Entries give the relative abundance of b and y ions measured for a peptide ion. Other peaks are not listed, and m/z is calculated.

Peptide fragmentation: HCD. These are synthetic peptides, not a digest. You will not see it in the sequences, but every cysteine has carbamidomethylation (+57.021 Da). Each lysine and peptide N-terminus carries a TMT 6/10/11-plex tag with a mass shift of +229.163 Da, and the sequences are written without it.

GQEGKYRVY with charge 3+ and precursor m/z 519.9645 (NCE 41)
182.081 0.17 "y1"
281.150 0.07 "y2"
287.192 0.18 "b1"
415.250 0.36 "b2"
437.251 0.09 "y3"
479.290 0.10 "y5(2+)"
479.790 1.00 "b5(2+)"
507.800 0.28 "y6(2+)"
544.293 0.25 "b3"
561.321 0.40 "b6(2+)"
572.322 0.07 "y7(2+)"
600.314 0.11 "y4"
601.314 0.14 "b4"
636.351 0.07 "y8(2+)"
1014.593 0.03 "y6"
1143.636 0.03 "y7"

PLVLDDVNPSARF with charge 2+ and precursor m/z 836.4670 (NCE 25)
322.187 0.04 "y2"
393.224 0.03 "y3"
440.307 0.45 "b2"
539.375 0.60 "b3"
577.309 0.23 "y5"
652.460 0.22 "b4"
691.352 0.09 "y6"
753.927 0.36 "b12(2+)"
767.486 0.72 "b5"
790.421 1.00 "y7"
882.513 0.91 "b6"
905.448 0.57 "y8"
981.582 0.13 "b7"
1020.474 0.12 "y9"
1095.625 0.21 "b8"
1133.559 0.21 "y10"
1232.627 0.14 "y11"
1345.711 0.05 "y12"

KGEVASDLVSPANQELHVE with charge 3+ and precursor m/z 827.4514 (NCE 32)
247.129 0.02 "y2"
294.218 0.02 "b1(2+)"
384.188 0.24 "y3"
387.250 0.09 "b3(2+)"
436.784 0.06 "b4(2+)"
472.302 0.08 "b5(2+)"
497.272 0.05 "y4"
515.818 0.04 "b6(2+)"
518.757 0.05 "y9(2+)"
562.273 0.02 "y10(2+)"
573.332 1.00 "b7(2+)"
587.428 0.02 "b1"
626.314 0.03 "y5"
629.874 0.54 "b8(2+)"
679.408 0.42 "b9(2+)"
722.924 0.40 "b10(2+)"
754.373 0.01 "y6"
773.492 0.02 "b3"
863.991 0.05 "b13(2+)"
868.416 0.02 "y7"
872.561 0.03 "b4"
928.020 0.04 "b14(2+)"
939.453 0.01 "y8"
943.598 0.01 "b5"
992.541 0.10 "b15(2+)"
1036.506 0.07 "y9"
1049.083 0.06 "b16(2+)"
1123.538 0.07 "y10"
1145.657 0.07 "b7"
1222.606 0.02 "y11"
1258.741 0.04 "b8"
1357.809 0.05 "b9"
1444.841 0.03 "b10"

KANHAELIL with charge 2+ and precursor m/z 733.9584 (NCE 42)
245.186 0.01 "y2"
455.287 0.69 "b4(2+)"
490.806 0.62 "b5(2+)"
555.327 1.00 "b6(2+)"
587.428 0.05 "b1"
611.869 0.12 "b7(2+)"
658.465 0.02 "b2"
772.508 0.12 "b3"
909.567 0.02 "b4"
1109.647 0.01 "b6"

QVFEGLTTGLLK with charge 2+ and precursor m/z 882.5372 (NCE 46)
358.229 1.00 "b1"
376.276 0.28 "y1"
457.297 0.36 "b2"
489.360 0.13 "y2"
602.444 0.03 "y3"
604.366 0.13 "b3"
659.465 0.06 "y4"
733.408 0.12 "b4"
760.513 0.03 "y5"
790.430 0.14 "b5"
861.561 0.02 "y6"
903.514 0.04 "b6"
1004.561 0.02 "b7"
1031.666 0.01 "y8"
1162.631 0.01 "b9"

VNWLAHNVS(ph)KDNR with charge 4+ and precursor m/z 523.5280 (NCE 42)
175.119 0.17 "y1"
289.162 0.92 "y2"
329.239 0.20 "b1"
381.227 0.03 "y4(2+)"
443.282 0.88 "b2"
475.774 0.07 "b6(2+)"
532.796 0.05 "b7(2+)"
629.361 1.00 "b3"
742.445 0.37 "b4"
813.482 0.40 "b5"

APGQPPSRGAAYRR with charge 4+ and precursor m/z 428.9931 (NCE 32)
175.119 0.39 "y1"
247.645 0.01 "y3(2+)"
301.207 0.55 "b1"
347.193 0.01 "y6(2+)"
377.544 0.37 "y10(3+)"
398.260 0.02 "b2"
420.230 0.03 "y11(3+)"
425.244 0.17 "y7(2+)"
439.237 0.06 "y12(3+)"
455.282 0.71 "b3"
468.760 0.02 "y8(2+)"
471.588 0.33 "y13(3+)"
494.283 0.01 "y3"
513.618 0.09 "b13(3+)"
517.286 0.41 "y9(2+)"
565.320 0.01 "y4"
565.812 1.00 "y10(2+)"
583.340 0.33 "b4"
610.341 0.03 "b11(2+)"
629.842 0.04 "y11(2+)"
658.353 0.13 "y12(2+)"
691.873 0.03 "b12(2+)"
693.379 0.01 "y6"
706.879 0.13 "y13(2+)"

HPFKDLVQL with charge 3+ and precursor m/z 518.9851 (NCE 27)
132.102 0.05 "y1"
260.160 0.13 "y2"
306.179 0.01 "b3(2+)"
359.229 0.02 "y3"
367.229 0.15 "b1"
484.808 0.05 "b4(2+)"
542.321 0.16 "b5(2+)"
594.863 0.09 "y8(2+)"
598.863 0.36 "b6(2+)"
648.397 1.00 "b7(2+)"
712.427 0.20 "b8(2+)"

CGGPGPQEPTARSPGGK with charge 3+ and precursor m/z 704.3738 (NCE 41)
294.189 0.16 "y4(2+)"
376.276 0.11 "y1"
390.201 0.50 "b1"
433.297 0.10 "y2"
447.222 0.31 "b2"
451.274 0.07 "y7(2+)"
490.319 0.20 "y3"
504.244 0.76 "b3"
550.325 1.00 "y9(2+)"
587.371 0.92 "y4"
601.297 0.06 "b4"
614.846 0.04 "y10(2+)"
658.318 0.91 "b5"
674.403 0.53 "y5"
719.359 0.26 "b12(2+)"
727.402 0.18 "y12(2+)"
755.912 0.05 "y13(2+)"
762.875 0.05 "b13(2+)"
804.439 0.31 "y14(2+)"
832.950 0.18 "y15(2+)"
861.460 0.32 "y16(2+)"
883.429 0.30 "b7"
1012.472 0.42 "b8"
1099.642 0.17 "y9"
1210.572 0.04 "b10"
1453.796 0.04 "y12"

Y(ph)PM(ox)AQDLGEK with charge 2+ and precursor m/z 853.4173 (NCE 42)
376.276 0.48 "y1"
473.200 1.00 "b1"
505.318 0.14 "y2"
562.340 0.44 "y3"
570.253 0.07 "b2"
675.424 0.52 "y4"
717.288 0.02 "b3"
790.451 0.19 "y5"
918.509 0.09 "y6"
989.547 0.12 "y7"
1031.411 0.02 "b6"

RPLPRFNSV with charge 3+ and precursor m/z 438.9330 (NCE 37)
118.086 0.56 "y1"
193.639 0.86 "b1(2+)"
205.118 0.53 "y2"
242.166 0.07 "b2(2+)"
298.708 0.58 "b3(2+)"
347.234 0.21 "b4(2+)"
386.271 0.21 "b1"
425.285 0.12 "b5(2+)"
498.819 0.60 "b6(2+)"
555.840 0.19 "b7(2+)"
596.408 0.09 "b3"
599.356 0.07 "b8(2+)"
622.331 0.12 "y5"
719.383 1.00 "y6"
929.520 0.56 "y8"

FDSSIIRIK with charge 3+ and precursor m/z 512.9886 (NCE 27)
323.234 0.01 "y3(2+)"
376.276 0.23 "y1"
377.239 0.03 "b1"
379.776 0.02 "y4(2+)"
436.318 0.01 "y5(2+)"
479.834 0.02 "y6(2+)"
489.360 0.23 "y2"
492.266 0.36 "b2"
523.350 1.00 "y7(2+)"
524.803 0.25 "b7(2+)"
579.298 0.02 "b3"
580.864 0.06 "y8(2+)"
666.330 0.11 "b4"
779.414 0.12 "b5"

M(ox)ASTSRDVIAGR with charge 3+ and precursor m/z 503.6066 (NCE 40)
175.119 0.72 "y1"
208.634 0.01 "y4(2+)"
232.140 0.18 "y2"
303.178 0.55 "y3"
377.206 0.06 "b1"
393.733 0.14 "y7(2+)"
416.262 0.68 "y4"
437.249 0.25 "y8(2+)"
440.231 0.01 "b6(2+)"
448.243 0.08 "b2"
487.773 0.25 "y9(2+)"
497.745 0.11 "b7(2+)"
531.289 0.24 "y10(2+)"
535.275 0.26 "b3"
547.279 0.06 "b8(2+)"
566.807 1.00 "y11(2+)"
603.821 0.03 "b9(2+)"
630.357 0.68 "y6"
723.354 0.02 "b5"
1132.607 0.04 "y11"

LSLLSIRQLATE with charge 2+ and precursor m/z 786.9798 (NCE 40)
148.060 0.25 "y1"
249.108 0.43 "y2"
320.145 0.04 "y3"
343.254 0.95 "b1"
430.286 1.00 "b2"
506.839 0.77 "b7(2+)"
543.370 0.87 "b3"
570.869 0.23 "b8(2+)"
627.411 0.29 "b9(2+)"
656.454 0.85 "b4"
662.929 0.30 "b10(2+)"
713.453 0.19 "b11(2+)"
717.389 0.18 "y6"
743.486 0.91 "b5"
830.473 0.12 "y7"
856.570 0.37 "b6"
917.505 0.29 "y8"
1012.672 0.12 "b7"
1030.589 0.44 "y9"
1143.673 0.22 "y10"
1230.705 0.60 "y11"